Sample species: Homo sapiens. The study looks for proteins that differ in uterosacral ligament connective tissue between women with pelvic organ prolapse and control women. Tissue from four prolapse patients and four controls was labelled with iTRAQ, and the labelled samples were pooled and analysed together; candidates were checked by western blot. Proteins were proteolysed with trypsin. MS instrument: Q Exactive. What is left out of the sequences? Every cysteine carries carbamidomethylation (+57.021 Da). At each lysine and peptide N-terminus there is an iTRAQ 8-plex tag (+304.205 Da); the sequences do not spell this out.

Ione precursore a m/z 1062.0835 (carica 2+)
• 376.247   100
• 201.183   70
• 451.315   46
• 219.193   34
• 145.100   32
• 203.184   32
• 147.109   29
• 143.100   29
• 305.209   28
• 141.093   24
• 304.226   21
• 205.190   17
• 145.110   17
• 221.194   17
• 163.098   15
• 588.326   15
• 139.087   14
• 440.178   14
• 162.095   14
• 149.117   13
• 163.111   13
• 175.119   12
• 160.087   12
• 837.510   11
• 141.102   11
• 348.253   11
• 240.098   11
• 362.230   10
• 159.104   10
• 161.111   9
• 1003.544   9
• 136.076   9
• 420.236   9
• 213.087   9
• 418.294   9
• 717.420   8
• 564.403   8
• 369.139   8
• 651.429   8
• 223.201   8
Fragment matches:
* 376.247 = b1+
* 451.315 = y1+
* 305.209 = cleaved tag
* 588.326 = b3+
* 837.510 = y4+
* 348.253 = a1+
* 564.403 = y2+
* 651.429 = y3+
Candidates, best first:
1. APDVEGQGLDWSLK	90%
PTMs: only the fixed ones
Theoretical neutral mass: 2122.1520 Da
Bonds covered: 6 of 13
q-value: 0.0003
Taxon: Homo sapiens
Precursor neutral mass: 2122.152 Da